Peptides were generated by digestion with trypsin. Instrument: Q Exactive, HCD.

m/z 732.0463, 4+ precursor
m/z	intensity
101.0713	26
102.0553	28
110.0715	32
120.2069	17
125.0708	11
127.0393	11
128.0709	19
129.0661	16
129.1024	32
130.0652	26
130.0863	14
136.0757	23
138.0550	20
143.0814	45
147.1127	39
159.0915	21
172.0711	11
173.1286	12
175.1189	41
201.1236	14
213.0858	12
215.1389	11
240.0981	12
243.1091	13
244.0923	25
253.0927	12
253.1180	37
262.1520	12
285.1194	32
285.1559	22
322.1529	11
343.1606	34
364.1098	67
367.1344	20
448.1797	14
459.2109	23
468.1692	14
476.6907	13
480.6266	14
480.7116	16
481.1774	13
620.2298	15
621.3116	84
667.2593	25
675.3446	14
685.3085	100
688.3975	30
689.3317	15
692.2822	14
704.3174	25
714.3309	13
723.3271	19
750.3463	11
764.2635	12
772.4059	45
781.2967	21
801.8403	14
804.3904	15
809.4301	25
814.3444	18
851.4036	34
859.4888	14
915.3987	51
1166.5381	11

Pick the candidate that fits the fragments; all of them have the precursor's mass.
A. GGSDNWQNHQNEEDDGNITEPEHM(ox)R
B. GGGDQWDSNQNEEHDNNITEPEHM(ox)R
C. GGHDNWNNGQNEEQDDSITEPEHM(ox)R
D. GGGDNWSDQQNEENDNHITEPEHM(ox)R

C, peptide GGHDNWNNGQNEEQDDSITEPEHM(ox)R. Matches among the b and y ions: 7 for A, 8 for B, 14 for C and 8 for D.

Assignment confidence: confident
Peak labels:
101.0713	imm. Q
102.0553	imm. E
110.0715	imm. H
159.0915	imm. W
175.1189	y1+
322.1529	y2+
343.1606	y5++
367.1344	b4+
448.1797	b8++
459.2109	y3+
468.1692	b9-NH3++
476.6907	b9++
481.1774	b5+
621.3116	y5-CH4SO+
667.2593	b6+
685.3085	y5+
764.2635	b7-NH3+
781.2967	b7+
801.8403	y13++
814.3444	y6+
851.4036	y7-CH4SO+
915.3987	y7+
1166.5381	y10-CH4SO+